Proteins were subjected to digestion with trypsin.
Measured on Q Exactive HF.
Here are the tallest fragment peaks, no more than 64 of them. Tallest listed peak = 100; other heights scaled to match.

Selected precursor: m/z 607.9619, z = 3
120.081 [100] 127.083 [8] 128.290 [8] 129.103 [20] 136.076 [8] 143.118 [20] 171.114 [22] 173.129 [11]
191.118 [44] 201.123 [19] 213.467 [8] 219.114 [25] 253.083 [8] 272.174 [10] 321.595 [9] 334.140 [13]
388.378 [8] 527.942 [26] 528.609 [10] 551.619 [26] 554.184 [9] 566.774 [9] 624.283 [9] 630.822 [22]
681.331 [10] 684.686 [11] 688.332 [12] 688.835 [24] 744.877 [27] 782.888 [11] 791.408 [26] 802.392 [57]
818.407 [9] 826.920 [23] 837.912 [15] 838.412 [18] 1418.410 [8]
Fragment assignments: y10^2+ at 630.822; y11^2+ at 688.332; y12^2+ at 744.877; y13^2+ at 802.392; y14^2+ at 837.912; b2 at 219.114; b3 at 334.140; y1-H2O at 129.103; a2 at 191.118; imm(F) at 120.081; y14^2+ M+1 at 838.412
Putative peptide: FADIDVENSEENRRK (confidence 0.90)
PTMs: none | Molecular formula: C75H120N24O29 | Intensity explained: 50% | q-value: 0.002 | Observed mass: 1820.864 Da